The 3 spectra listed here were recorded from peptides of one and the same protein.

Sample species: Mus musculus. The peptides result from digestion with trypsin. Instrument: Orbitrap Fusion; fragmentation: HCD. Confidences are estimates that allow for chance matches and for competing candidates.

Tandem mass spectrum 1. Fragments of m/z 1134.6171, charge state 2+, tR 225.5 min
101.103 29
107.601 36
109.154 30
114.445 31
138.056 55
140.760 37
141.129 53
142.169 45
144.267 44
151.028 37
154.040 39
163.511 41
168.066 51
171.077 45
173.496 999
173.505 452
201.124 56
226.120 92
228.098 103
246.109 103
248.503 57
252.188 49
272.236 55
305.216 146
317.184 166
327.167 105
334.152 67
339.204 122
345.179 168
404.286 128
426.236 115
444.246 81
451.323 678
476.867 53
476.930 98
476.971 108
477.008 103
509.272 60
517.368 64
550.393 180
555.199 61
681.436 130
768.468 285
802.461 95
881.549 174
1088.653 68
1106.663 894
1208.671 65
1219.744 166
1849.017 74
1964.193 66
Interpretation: TSGVVTSC[+57.0215]TGVLPQLSMVK[+304.2071]
Confidence in the match: 0.99
Peaks accounted for: b2-H2O = 171.077, int VT = 201.124, int PQ = 226.120, b3-H2O = 228.098, b3 = 246.109, whole tag = 305.216, a4 = 317.184, b4-H2O = 327.167, int LPQ = 339.204, b4 = 345.179, b5-H2O = 426.236, b5 = 444.246, y1 = 451.323, y2 = 550.393, y3 = 681.436, y4 = 768.468, y5 = 881.549, y7-H2O = 1088.653, y7 = 1106.663, y8 = 1219.744

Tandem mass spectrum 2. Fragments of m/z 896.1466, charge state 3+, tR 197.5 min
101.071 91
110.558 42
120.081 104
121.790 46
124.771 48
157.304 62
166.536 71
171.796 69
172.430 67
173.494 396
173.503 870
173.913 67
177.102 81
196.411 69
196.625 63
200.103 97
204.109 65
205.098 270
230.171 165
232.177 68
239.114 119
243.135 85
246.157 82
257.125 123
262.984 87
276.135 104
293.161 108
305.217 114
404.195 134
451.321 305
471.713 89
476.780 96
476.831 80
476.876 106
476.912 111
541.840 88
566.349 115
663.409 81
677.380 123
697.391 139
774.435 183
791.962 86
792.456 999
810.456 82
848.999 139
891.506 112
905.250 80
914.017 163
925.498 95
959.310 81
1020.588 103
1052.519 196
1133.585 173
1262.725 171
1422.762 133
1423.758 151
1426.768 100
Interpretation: FGAQQDTIEIPEK[+304.2071]DLMDK[+304.2071]
Confidence in the match: 0.99
Peaks accounted for: imm(Q) = 101.071, imm(F) = 120.081, a2 = 177.102, b2 = 205.098, int GAQ = 257.125, b3 = 276.135, whole tag = 305.217, b4 = 404.195, y1 = 451.321, y2 = 566.349, int EK[+304.2071]D = 677.380, y3 = 697.391, int PEK[+304.2071]D = 774.435, y8++ = 792.456, y9++ = 848.999, y5 = 925.498, y12++ = 1020.588

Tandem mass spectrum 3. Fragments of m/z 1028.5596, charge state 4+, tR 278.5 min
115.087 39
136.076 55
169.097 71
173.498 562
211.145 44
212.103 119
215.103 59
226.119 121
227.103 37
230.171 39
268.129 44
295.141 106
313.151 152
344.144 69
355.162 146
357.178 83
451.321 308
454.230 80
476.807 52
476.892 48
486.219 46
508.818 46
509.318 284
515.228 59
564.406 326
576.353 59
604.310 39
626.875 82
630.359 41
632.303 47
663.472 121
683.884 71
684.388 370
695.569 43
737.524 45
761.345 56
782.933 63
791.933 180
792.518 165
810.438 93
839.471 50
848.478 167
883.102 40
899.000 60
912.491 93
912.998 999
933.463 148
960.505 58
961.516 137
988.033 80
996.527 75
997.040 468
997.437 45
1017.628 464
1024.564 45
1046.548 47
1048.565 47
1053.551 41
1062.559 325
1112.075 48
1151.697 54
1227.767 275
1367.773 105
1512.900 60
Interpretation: [+304.2071]-K[+304.2071]DEGLTN[+0.9840]GGTLEPAMPNTYGVEPLPQEVLK[+304.2071]
Confidence in the match: 0.99
Peaks accounted for: imm(Y) = 136.076, int PA = 169.097, int PL = 211.145, int PN = 212.103, int PQ = 226.119, int EP = 227.103, int PNT-H2O = 295.141, int PNT = 313.151, int PQE = 355.162, int QEV = 357.178, y1 = 451.321, int PQEV = 454.230, y6++ = 509.318, y2 = 564.406, b5++ = 576.353, b6++ = 626.875, int PNTYGV = 632.303, y3 = 663.472, b7++ = 684.388, b1 = 737.524, b10-H2O++ = 782.933, b10++ = 791.933, y4 = 792.518, b11-H2O++ = 839.471, b11++ = 848.478, b12++ = 912.998, b13++ = 961.516, b14-H2O++ = 988.033, b14++ = 997.040, y6 = 1017.628, b15-H2O++ = 1053.551, b15++ = 1062.559, b5 = 1151.697, y8 = 1227.767, b7 = 1367.773, y11 = 1512.900

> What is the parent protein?
DNA replication licensing factor MCM2 (Mcm2, P97310).

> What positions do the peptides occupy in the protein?
TSGVVTSCTGVLPQLSMVK (308-326), KDEGLTNGGTLEPAMPNTYGVEPLPQEVLK (692-721), FGAQQDTIEIPEKDLMDK (851-868).

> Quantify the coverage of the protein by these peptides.
That is 67 of 904 residues, so 7%.